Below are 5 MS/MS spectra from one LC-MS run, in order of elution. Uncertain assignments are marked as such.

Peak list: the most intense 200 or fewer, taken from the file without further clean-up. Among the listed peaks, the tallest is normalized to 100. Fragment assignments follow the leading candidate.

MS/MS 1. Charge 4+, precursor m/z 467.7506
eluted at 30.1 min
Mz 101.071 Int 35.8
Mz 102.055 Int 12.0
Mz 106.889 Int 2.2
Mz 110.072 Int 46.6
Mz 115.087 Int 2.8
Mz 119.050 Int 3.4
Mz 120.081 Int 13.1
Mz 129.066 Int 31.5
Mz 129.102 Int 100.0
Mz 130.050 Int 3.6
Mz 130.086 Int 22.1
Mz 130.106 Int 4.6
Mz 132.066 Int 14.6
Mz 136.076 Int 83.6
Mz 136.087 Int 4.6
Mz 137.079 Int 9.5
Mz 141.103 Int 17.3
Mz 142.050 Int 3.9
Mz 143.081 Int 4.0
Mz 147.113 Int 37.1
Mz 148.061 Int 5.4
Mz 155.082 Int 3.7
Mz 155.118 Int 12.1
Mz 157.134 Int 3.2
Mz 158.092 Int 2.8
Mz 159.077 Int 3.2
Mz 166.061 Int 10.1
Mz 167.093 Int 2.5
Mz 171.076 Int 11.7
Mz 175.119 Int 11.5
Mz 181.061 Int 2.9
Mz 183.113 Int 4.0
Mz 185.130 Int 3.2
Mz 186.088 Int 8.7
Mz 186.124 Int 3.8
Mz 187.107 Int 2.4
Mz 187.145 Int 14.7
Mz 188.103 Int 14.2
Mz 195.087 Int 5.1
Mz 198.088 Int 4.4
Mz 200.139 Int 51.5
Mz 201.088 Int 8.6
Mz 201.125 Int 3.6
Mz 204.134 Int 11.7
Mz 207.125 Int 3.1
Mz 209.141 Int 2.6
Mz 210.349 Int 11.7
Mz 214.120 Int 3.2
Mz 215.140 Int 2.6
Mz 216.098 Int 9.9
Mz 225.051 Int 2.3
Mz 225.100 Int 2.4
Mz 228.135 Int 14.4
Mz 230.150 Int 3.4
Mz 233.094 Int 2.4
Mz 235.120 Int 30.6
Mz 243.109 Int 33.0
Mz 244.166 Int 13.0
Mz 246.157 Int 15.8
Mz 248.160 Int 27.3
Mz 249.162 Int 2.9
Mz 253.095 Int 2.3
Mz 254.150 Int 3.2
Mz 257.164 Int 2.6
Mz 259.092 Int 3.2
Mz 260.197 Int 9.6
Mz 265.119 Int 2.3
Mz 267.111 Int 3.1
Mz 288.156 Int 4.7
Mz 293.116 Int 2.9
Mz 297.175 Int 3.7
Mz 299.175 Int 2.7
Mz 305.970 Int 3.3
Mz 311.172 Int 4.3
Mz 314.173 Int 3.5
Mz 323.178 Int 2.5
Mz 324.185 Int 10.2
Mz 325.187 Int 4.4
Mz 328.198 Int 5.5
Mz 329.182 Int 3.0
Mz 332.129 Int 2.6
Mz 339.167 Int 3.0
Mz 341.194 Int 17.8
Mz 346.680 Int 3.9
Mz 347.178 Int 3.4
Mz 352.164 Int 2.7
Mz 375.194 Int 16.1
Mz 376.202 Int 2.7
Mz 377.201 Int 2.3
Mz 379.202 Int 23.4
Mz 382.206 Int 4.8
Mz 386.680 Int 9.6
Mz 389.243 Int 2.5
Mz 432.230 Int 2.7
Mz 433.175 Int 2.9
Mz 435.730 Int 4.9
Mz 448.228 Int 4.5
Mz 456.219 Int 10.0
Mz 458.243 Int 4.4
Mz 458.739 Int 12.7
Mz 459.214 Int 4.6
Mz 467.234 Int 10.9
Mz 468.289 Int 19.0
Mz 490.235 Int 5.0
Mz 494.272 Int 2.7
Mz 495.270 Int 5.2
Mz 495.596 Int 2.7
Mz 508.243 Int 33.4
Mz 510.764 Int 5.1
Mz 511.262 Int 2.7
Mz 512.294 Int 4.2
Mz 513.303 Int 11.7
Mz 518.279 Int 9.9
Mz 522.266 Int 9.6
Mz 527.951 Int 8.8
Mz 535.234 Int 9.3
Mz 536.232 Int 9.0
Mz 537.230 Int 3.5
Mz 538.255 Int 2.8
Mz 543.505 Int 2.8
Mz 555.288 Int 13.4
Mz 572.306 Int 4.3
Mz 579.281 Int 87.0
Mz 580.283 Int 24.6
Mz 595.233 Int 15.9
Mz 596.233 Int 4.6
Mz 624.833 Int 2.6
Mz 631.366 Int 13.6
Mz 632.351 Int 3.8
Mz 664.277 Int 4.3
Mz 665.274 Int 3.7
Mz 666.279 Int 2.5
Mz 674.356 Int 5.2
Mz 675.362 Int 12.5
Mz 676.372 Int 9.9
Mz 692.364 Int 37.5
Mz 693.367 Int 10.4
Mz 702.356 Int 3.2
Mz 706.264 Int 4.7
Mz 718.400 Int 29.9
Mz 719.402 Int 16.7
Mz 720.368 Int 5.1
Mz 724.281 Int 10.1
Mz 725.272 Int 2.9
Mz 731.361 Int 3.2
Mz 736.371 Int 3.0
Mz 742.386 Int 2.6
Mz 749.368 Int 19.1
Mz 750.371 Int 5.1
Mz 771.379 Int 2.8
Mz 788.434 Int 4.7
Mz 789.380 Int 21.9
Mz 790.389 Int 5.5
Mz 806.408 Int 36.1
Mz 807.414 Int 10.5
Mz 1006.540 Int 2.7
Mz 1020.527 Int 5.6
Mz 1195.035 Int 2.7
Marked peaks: 147.113 y1; 204.134 y2; 341.194 y3; 456.219 y4; 555.288 y5; 346.680 y6^2+; 749.368 y7; 375.194 y7^2+; 1020.527 y10; 510.764 y10^2+; 742.386 y14^2+; 495.270 y14^3+; 288.156 b2; 522.266 b4; 311.172 b5^2+; 1006.540 b9; 129.102 y1-H2O; 130.086 y1-NH3; 186.124 y2-H2O; 187.107 y2-NH3; 538.255 y5-NH3; 731.361 y7-H2O; 494.272 a4; 110.072 H immonium; 130.106 y1-H2O iso1; 511.262 y10^2+ iso1; 750.371 y7 iso1
Peptide call: TK[+58.0055]PHVNIGTIGHVDHGK (70%)

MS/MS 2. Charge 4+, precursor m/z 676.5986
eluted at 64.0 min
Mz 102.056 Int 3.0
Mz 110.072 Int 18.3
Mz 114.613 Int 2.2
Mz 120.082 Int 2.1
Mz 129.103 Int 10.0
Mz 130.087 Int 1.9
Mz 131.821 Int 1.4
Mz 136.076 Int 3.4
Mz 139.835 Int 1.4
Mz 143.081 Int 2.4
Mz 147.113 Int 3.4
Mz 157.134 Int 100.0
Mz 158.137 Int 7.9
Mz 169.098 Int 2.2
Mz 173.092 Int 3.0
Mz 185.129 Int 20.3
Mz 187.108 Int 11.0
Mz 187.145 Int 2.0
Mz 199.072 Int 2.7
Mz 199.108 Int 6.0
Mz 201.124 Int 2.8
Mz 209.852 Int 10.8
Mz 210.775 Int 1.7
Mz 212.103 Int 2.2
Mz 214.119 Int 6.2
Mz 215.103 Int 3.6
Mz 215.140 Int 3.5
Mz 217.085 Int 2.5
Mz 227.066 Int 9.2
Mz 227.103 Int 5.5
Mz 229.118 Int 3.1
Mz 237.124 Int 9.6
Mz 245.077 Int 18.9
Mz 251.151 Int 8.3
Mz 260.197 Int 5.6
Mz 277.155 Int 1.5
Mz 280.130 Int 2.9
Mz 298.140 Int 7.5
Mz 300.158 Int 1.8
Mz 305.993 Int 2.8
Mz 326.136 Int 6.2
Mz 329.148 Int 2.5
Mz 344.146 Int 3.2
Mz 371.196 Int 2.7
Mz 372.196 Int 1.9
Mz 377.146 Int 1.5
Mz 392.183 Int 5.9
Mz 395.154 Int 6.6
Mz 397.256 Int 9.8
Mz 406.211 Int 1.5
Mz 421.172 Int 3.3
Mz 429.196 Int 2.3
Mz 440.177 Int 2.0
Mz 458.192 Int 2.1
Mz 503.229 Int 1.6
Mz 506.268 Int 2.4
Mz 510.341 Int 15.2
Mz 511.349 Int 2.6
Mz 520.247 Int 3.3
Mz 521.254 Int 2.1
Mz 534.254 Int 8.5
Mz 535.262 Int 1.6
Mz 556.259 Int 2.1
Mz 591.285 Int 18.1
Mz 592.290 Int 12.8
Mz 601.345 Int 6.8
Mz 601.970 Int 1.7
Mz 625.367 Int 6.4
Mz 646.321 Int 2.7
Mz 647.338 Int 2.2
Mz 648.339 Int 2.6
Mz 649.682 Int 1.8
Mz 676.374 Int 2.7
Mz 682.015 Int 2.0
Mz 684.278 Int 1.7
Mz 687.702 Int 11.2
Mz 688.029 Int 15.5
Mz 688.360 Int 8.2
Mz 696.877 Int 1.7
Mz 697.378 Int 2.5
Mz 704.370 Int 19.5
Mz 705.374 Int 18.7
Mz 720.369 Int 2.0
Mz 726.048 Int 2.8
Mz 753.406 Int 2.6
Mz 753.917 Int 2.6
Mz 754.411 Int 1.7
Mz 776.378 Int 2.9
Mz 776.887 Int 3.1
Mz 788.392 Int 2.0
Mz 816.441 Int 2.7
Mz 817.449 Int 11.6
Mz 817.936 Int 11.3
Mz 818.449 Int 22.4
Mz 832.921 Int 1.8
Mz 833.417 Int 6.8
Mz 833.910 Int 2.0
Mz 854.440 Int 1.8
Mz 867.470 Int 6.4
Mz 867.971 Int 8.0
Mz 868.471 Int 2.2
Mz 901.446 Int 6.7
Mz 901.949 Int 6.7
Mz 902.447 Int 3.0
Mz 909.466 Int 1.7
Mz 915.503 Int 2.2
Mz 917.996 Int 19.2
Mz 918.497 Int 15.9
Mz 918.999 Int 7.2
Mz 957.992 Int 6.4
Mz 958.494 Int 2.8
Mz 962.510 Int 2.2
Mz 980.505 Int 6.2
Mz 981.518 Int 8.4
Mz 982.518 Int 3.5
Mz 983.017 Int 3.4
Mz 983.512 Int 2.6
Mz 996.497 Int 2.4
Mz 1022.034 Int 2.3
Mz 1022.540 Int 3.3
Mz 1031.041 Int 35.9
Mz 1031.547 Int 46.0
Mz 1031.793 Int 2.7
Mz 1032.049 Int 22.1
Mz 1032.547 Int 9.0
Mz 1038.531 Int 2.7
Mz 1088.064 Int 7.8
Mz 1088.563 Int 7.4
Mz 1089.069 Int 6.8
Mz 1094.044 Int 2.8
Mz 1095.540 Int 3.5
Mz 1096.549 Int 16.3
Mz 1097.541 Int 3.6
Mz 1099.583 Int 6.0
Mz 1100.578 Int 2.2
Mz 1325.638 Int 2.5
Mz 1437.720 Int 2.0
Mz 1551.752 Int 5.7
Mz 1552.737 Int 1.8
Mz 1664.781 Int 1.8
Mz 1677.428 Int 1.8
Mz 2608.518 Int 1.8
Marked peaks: 147.113 y1; 260.197 y2; 397.256 y3; 510.341 y4; 625.367 y5; 1099.583 y9; 696.877 y11^2+; 817.936 y13^2+; 867.470 y14^2+; 917.996 y15^2+; 1031.041 y17^2+; 687.702 y17^3+; 1088.064 y18^2+; 185.129 b2; 429.196 b4; 129.103 y1-H2O; 130.087 y1-NH3; 1022.034 y17-H2O^2+; 157.134 a2; 187.108 int. DV-CO; 199.108 int. PE-CO; 201.124 int. TV; 212.103 int. NP; 214.119 int. VN; 215.103 int. DV; 227.066 int. ED-H2O; 227.103 int. PE; 229.118 int. VE; 245.077 int. ED; 251.151 int. LH; 326.136 int. EDV-H2O; 329.148 int. DVN; 344.146 int. EDV; 458.192 int. EDVN; 556.259 int. PETVE; 102.056 E immonium; 110.072 H immonium; 136.076 Y immonium; 158.137 a2 iso1; 511.349 y4 iso1; 697.378 y11^2+ iso1; 867.971 y14^2+ iso1; 868.471 y14^2+ iso2; 918.497 y15^2+ iso1; 918.999 y15^2+ iso2; 1022.540 y17-H2O^2+ iso1; 1031.547 y17^2+ iso1; 1032.049 y17^2+ iso2; 1032.547 y17^2+ iso3; 1088.563 y18^2+ iso1; 1089.069 y18^2+ iso2; 1100.578 y9 iso1
Peptide call: AIEDVNPETVELHRPYVDDIHLK at M+1 (98%)
Modifications: none; Theoretical neutral mass: 2701.3711 Da; Intensity explained: 57%

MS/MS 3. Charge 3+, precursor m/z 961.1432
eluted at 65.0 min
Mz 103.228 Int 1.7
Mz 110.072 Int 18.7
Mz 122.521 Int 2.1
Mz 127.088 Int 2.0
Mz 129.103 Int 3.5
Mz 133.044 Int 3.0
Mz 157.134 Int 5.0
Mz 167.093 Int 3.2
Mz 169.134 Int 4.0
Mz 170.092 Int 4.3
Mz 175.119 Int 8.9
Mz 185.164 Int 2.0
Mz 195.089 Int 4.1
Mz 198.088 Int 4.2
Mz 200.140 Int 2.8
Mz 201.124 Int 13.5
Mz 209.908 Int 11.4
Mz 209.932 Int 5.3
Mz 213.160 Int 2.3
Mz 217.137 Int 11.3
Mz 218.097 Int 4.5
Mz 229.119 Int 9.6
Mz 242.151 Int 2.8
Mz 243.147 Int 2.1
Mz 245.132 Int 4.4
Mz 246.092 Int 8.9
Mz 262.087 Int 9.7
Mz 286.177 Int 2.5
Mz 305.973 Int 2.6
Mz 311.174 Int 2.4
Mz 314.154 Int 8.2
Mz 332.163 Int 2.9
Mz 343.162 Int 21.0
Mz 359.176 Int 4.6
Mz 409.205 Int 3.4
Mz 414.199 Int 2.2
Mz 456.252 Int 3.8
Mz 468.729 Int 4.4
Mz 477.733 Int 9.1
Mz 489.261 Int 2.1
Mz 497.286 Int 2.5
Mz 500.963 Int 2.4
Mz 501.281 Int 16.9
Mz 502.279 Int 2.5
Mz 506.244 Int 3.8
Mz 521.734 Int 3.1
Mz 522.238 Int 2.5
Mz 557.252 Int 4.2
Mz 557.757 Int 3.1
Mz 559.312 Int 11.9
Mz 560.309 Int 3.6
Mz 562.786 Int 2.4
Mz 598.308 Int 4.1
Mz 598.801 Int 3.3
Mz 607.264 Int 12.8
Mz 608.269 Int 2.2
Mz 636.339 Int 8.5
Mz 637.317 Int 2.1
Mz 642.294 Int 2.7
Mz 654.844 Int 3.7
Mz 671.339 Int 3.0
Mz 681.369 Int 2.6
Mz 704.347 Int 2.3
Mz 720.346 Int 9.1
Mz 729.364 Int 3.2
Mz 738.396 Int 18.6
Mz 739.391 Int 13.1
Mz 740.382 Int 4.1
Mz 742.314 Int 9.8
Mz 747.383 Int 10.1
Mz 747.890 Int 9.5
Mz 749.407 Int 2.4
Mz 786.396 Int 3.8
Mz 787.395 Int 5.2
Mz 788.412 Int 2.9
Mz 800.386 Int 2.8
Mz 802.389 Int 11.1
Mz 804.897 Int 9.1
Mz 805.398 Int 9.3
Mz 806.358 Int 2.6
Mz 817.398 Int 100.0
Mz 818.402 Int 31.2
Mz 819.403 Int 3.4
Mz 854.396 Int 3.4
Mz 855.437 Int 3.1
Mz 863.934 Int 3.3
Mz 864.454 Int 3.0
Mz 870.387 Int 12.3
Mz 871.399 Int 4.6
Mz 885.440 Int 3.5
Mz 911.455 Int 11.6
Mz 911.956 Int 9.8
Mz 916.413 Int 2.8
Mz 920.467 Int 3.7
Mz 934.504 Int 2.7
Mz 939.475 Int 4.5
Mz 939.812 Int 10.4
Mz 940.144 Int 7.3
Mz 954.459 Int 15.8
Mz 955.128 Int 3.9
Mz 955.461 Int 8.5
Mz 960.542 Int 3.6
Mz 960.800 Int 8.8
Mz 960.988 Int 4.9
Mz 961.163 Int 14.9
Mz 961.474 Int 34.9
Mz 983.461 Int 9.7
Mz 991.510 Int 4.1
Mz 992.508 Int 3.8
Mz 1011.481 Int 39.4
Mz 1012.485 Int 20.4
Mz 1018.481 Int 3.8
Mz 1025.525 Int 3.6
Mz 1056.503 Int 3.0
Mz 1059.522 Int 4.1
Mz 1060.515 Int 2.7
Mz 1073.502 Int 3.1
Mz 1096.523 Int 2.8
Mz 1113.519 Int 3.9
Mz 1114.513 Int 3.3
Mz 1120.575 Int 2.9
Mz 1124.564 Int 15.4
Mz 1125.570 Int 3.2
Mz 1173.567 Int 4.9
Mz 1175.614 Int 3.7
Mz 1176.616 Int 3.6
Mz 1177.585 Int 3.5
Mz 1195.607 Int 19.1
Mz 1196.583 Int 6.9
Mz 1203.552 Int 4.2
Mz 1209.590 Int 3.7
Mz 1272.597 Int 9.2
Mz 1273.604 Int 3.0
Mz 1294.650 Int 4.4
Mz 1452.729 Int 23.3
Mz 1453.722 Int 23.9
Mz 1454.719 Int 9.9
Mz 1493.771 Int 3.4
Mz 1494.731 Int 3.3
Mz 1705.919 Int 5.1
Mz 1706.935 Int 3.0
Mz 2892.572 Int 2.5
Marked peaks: 175.119 y1; 607.264 y6; 720.346 y7; 817.398 y8; 409.205 y8^2+; 954.459 y9; 477.733 y9^2+; 1011.481 y10; 506.244 y10^2+; 1124.564 y11; 562.786 y11^2+; 1195.607 y12; 598.308 y12^2+; 654.844 y13^2+; 1493.771 y16; 747.383 y16^2+; 804.897 y17^2+; 911.455 y19^2+; 229.119 b2; 343.162 b3; 456.252 b4; 1059.522 b9; 1173.567 b10; 468.729 y9-H2O^2+; 1177.585 y12-H2O; 681.369 y14-H2O^2+; 201.124 a2; 939.475 p-CH4SO^3+; 955.128 p-NH3^3+; 167.093 int. GH-CO; 195.089 int. GH; 242.151 int. GAI; 243.147 int. NK; 262.087 int. M[+15.9949]N; 110.072 H immonium; 133.044 C(cam) immonium; 608.269 y6 iso1; 747.890 y16^2+ iso1; 805.398 y17^2+ iso1; 818.402 y8 iso1; 819.403 y8 iso2; 911.956 y19^2+ iso1; 939.812 p-CH4SO^3+ iso1; 940.144 p-CH4SO^3+ iso2; 955.461 p-NH3^3+ iso1; 1012.485 y10 iso1; 1125.570 y11 iso1
Peptide call: DLNIDM[+15.9949]NKVNVN[+0.9840]GGAIAIGHPIGC[+57.0215]SGAR at M+1 (90%)
Modifications: oxidation on M6, deamidation on N12 and carbamidomethylation on C24; Theoretical neutral mass: 2879.4018 Da; Intensity explained: 49%

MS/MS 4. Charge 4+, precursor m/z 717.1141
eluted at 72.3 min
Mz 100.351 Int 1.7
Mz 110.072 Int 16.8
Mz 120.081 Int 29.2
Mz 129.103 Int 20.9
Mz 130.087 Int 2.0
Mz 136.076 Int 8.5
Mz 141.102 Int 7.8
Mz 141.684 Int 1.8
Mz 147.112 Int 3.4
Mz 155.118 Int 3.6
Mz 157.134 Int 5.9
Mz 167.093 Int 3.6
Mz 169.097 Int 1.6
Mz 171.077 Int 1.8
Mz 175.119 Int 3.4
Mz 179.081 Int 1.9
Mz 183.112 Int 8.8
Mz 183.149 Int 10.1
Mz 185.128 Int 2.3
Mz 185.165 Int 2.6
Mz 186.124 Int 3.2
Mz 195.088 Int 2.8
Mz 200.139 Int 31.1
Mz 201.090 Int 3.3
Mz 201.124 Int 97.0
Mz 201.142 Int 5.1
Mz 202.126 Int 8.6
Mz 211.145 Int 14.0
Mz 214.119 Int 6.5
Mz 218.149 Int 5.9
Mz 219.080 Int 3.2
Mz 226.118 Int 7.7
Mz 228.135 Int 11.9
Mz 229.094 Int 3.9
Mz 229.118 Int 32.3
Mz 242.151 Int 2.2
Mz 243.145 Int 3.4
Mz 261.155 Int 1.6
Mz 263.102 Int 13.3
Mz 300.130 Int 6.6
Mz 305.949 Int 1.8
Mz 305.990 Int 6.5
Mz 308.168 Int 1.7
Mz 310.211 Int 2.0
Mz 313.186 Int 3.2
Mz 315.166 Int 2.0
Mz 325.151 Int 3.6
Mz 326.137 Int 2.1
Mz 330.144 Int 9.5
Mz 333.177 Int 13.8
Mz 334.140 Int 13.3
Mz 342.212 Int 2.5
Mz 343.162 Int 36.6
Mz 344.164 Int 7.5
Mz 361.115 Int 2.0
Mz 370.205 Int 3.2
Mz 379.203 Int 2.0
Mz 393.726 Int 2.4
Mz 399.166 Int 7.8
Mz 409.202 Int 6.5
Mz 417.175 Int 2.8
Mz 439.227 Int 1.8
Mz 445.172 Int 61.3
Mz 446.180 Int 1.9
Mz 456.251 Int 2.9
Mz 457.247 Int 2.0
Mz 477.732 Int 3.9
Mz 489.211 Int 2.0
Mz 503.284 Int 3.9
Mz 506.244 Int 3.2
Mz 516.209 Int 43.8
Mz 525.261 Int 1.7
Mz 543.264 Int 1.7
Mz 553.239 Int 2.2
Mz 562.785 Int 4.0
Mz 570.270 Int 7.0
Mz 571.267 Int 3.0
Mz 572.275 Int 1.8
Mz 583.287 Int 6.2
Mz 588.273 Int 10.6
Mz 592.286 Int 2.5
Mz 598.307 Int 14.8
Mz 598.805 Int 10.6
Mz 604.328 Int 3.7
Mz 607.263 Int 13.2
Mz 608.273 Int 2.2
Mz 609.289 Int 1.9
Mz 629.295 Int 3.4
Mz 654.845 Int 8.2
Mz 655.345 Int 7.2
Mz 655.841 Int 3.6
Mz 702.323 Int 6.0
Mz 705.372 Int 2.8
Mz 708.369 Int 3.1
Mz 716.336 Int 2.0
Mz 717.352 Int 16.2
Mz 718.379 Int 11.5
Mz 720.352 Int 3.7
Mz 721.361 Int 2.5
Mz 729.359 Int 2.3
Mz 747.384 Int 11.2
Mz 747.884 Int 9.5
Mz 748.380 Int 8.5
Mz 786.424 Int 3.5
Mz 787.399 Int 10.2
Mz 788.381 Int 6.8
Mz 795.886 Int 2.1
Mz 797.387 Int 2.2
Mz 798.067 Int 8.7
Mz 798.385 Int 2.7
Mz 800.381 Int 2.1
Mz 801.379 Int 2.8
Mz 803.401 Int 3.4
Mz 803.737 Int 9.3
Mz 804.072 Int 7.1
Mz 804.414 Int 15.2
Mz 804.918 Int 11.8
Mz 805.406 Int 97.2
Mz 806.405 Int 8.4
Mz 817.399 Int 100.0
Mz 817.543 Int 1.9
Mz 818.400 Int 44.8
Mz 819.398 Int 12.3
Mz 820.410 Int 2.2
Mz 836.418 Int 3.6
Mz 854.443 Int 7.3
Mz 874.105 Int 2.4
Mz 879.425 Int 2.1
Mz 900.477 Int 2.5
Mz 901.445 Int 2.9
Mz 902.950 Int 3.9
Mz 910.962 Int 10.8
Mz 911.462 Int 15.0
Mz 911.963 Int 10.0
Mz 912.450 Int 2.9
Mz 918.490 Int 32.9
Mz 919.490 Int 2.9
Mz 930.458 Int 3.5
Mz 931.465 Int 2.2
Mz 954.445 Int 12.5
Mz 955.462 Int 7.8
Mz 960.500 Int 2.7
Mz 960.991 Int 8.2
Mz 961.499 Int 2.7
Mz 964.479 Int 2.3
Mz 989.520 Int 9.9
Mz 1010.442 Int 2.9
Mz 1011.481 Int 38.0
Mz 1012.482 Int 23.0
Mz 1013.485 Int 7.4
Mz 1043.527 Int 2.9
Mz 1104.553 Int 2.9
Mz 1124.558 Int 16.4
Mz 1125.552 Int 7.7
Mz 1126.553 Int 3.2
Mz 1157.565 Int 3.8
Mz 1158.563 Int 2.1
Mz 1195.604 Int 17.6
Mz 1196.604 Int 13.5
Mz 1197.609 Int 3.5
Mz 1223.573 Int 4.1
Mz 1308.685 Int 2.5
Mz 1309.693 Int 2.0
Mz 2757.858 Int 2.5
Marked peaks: 175.119 y1; 607.263 y6; 720.352 y7; 817.399 y8; 409.202 y8^2+; 954.445 y9; 477.732 y9^2+; 1011.481 y10; 506.244 y10^2+; 1124.558 y11; 562.785 y11^2+; 1195.604 y12; 598.307 y12^2+; 1308.685 y13; 654.845 y13^2+; 747.384 y16^2+; 804.414 y17^2+; 910.962 y19^2+; 960.500 y20^2+; 803.401 y24^3+; 229.118 b2; 343.162 b3; 456.251 b4; 702.323 b6; 1043.527 b9; 1157.565 b10; 800.381 y8-NH3; 795.886 y17-NH3^2+; 325.151 b3-H2O; 326.137 b3-NH3; 439.227 b4-NH3; 570.270 b10-H2O^2+; 201.124 a2; 315.166 a3; 157.134 int. AI-CO; 167.093 int. GH-CO; 183.149 int. PI-CO; 185.128 int. AI; 186.124 int. VN-CO; 195.088 int. GH; 200.139 int. LN-CO; 211.145 int. PI; 214.119 int. VN; 228.135 int. LN; 229.094 int. NGG; 242.151 int. GAI; 243.145 int. NK; 300.130 int. NGGA; 313.186 int. VNV; 342.212 int. NKV; 361.115 int. DMN; 489.211 int. DMNK; 110.072 H immonium; 201.142 int. LN-CO iso1; 202.126 a2 iso1; 344.164 b3 iso1; 598.805 y12^2+ iso1; 655.345 y13^2+ iso1; 655.841 y13^2+ iso2; 721.361 y7 iso1; 747.884 y16^2+ iso1; 748.380 y16^2+ iso2; 801.379 y8-NH3 iso1; 803.737 y24^3+ iso1; 804.072 y24^3+ iso2; 804.918 y17^2+ iso1; 818.400 y8 iso1; 819.398 y8 iso2; 911.462 y19^2+ iso1; 911.963 y19^2+ iso2; 1012.482 y10 iso1; 1013.485 y10 iso2; 1125.552 y11 iso1; 1126.553 y11 iso2; 1158.563 b10 iso1; 1196.604 y12 iso1; 1197.609 y12 iso2; 1309.693 y13 iso1
Peptide call: DLNIDMNKVNVNGGAIAIGHPIGC[+57.0215]SGAR at M+2 (95%)
Modifications: carbamidomethylation on C24; Theoretical neutral mass: 2862.4229 Da; Intensity explained: 57%

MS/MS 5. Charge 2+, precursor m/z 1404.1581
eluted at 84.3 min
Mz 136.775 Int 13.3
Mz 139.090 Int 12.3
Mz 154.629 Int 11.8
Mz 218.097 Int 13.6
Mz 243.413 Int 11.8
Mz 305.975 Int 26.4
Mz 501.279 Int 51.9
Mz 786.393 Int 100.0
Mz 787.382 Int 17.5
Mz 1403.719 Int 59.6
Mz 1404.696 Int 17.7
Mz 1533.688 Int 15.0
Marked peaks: 501.279 y4; 786.393 y7; 787.382 b8; 218.097 a2
Peptide call: NMITGAAQMDGAILVC[+57.0215]SATDGPMPQTR at M+1 (60%)

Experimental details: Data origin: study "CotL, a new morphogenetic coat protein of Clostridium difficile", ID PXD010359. Sample organism: Clostridioides difficile 630. Recorded for this sample: strain: 630; material: spores; extract: total spore proteins, urea 8 M. The protease used was trypsin. Which instrument and fragmentation? Q Exactive HF and HCD.